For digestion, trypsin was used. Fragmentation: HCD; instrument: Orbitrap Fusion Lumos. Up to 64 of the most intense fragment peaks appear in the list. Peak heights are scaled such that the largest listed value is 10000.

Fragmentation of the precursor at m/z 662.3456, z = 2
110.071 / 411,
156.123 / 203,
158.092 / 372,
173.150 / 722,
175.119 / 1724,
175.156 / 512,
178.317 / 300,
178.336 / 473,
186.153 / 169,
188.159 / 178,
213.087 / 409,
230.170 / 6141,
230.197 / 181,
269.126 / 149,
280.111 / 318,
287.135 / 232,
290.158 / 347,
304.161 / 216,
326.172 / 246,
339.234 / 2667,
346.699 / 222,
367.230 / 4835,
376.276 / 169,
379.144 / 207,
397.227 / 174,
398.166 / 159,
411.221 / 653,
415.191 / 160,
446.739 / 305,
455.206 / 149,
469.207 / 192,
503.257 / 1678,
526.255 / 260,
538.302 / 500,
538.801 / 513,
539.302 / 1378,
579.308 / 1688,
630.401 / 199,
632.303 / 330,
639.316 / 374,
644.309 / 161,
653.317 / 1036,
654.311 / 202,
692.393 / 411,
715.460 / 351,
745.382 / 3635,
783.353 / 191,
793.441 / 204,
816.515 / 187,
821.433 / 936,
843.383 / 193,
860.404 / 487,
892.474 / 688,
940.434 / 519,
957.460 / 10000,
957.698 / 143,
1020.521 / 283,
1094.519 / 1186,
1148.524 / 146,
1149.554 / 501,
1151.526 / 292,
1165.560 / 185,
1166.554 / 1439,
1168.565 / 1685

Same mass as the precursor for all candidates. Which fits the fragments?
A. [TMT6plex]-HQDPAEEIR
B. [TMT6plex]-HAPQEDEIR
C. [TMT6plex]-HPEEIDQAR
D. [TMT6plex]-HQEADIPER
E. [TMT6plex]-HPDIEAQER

E fits best. Matched b and y fragment ions: 4 for A, 4 for B, 5 for C, 6 for D and 16 for E.

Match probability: 99%
Peak annotations:
110.071 → imm. H
158.092 → y1-NH3+
175.119 → y1+
213.087 → int(PD)
230.170 → tag ion
287.135 → y2-NH3+
304.161 → y2+
326.172 → int(PDI)
339.234 → a1+
346.699 → b4++
367.230 → b1+
411.221 → b5++
415.191 → y3-NH3+
446.739 → b6++
503.257 → y4+
579.308 → b3+
632.303 → y5+
654.311 → int(PDIEAQ)
692.393 → b4+
745.382 → y6+
793.441 → a5+
821.433 → b5+
843.383 → y7-NH3+
860.404 → y7+
892.474 → b6+
940.434 → y8-NH3+
957.460 → y8+
1020.521 → b7+